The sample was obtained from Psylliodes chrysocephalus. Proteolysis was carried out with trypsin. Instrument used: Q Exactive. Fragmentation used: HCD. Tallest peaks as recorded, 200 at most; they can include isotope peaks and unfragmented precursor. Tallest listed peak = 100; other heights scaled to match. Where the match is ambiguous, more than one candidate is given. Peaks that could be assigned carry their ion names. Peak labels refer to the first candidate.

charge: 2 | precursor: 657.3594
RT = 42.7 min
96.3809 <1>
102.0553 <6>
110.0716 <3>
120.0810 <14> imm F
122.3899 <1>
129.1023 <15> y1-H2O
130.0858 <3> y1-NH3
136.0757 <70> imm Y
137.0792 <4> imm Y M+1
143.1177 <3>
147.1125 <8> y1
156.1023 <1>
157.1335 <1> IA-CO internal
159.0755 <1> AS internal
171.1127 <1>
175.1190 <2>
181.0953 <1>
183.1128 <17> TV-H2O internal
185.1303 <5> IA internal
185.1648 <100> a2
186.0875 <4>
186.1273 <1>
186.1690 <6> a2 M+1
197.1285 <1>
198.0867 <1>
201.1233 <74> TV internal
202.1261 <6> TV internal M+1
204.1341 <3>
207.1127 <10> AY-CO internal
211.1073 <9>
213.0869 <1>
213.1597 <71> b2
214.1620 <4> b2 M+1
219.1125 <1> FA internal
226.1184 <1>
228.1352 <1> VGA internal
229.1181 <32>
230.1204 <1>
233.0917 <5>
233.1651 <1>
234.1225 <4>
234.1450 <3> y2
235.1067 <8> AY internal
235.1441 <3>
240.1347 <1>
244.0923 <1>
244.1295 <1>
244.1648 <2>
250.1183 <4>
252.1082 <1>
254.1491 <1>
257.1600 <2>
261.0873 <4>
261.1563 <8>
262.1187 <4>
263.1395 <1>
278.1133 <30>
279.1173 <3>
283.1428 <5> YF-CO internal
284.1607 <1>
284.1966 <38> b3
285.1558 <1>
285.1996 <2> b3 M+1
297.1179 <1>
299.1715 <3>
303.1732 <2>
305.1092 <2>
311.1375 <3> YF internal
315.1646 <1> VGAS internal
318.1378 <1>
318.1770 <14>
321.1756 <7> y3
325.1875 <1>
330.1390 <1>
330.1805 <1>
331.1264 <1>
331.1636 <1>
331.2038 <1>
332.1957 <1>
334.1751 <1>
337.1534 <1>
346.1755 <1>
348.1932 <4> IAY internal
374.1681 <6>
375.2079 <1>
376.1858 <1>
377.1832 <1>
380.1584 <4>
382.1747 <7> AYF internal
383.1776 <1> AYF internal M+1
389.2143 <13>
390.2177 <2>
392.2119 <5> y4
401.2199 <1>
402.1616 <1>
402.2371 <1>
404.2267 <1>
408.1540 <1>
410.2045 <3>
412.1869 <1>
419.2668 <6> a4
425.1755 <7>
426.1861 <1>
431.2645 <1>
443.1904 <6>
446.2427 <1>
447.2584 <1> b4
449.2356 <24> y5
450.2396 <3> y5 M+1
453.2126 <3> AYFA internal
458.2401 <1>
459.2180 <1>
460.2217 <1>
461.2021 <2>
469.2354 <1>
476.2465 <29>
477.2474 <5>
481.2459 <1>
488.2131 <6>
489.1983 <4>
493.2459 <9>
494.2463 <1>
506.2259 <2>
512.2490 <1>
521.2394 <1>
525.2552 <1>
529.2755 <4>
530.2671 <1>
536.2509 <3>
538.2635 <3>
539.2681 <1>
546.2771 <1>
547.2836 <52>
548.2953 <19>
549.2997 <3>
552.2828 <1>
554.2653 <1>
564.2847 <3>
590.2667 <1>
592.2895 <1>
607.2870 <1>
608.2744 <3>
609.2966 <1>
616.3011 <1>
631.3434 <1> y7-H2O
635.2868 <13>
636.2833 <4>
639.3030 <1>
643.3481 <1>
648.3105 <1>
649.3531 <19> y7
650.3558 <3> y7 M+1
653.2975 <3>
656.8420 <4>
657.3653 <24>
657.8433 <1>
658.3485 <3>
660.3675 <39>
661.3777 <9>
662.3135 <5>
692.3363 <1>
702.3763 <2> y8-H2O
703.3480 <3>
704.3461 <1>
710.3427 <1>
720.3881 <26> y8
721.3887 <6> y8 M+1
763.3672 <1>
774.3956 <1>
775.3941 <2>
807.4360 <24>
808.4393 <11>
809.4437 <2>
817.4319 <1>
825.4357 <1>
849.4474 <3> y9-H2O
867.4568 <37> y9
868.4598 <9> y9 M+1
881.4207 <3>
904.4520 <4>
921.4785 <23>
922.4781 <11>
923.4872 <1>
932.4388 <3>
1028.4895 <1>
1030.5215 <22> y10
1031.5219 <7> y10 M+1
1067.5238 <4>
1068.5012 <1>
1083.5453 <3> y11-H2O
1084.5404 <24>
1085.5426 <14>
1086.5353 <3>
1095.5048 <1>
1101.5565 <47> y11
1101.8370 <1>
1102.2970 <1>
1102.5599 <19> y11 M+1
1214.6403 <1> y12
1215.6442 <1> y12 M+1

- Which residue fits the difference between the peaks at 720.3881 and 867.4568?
  Observed difference: 147.0687. Matching residue: phenylalanine (F). Residue mass: 147.0684.

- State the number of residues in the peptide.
  It has 13 residues.

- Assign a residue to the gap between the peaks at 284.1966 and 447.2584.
  A residue mass of 163.0633, that of tyrosine (Y), matches the observed gap of 163.0618.

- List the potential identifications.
  VIAYFATVGASSK [confident]